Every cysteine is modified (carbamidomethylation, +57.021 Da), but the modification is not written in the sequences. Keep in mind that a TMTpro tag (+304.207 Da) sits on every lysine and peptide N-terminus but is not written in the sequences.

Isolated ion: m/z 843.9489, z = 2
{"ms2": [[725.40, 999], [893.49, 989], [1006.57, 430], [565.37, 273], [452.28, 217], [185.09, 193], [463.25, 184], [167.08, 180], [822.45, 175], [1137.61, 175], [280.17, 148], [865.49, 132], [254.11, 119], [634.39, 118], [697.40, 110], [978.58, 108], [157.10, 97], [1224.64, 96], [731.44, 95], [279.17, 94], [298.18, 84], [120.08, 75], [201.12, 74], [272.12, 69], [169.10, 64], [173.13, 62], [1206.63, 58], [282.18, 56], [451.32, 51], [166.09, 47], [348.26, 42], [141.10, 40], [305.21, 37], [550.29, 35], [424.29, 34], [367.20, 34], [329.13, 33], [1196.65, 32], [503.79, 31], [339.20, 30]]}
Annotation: 166.09 (y_1), 279.17 (y_2), 463.25 (y_4), 550.29 (y_5), 452.28 (b_1), 565.37 (b_2), 725.40 (b_3), 822.45 (b_4), 893.49 (b_5), 1006.57 (b_6), 1137.61 (b_7), 1224.64 (b_8), 1206.63 (b_8-18), 424.29 (a_1), 697.40 (a_3), 865.49 (a_5), 978.58 (a_6), 1196.65 (a_8), 141.10 (int. PA-28), 157.10 (int. SP-28), 167.08 (int. SP-18), 169.10 (int. PA), 173.13 (int. SL-28), 185.09 (int. SP), 201.12 (int. SL), 254.11 (int. SPS-18), 272.12 (int. SPS), 280.17 (int. PSL-18), 282.18 (int. PAI), 298.18 (int. PSL), 329.13 (int. CPA), 120.08 (imm F), 305.21 (tag ion)
Putative peptide: FLCPAIMSPSLF
Est. probability: 99%
Also possible: nothing close
PTMs: only the fixed ones; Monoisotopic mass: 1685.8846 Da; Mass error: -0.8 ppm; Intensity explained: 93%; Bond coverage: 10 of 11; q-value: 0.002; Precursor neutral mass: 1685.883 Da

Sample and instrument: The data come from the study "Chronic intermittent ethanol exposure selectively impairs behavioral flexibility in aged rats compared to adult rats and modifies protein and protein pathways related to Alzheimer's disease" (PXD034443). Species sampled: Rattus norvegicus. Experimental condition: material: hippocampus; time: aged (70 weeks old at start); tmt mix: ethanol gavage and water gavage rats; fraction: 24. Protease used: trypsin. MS instrument: Q Exactive HF.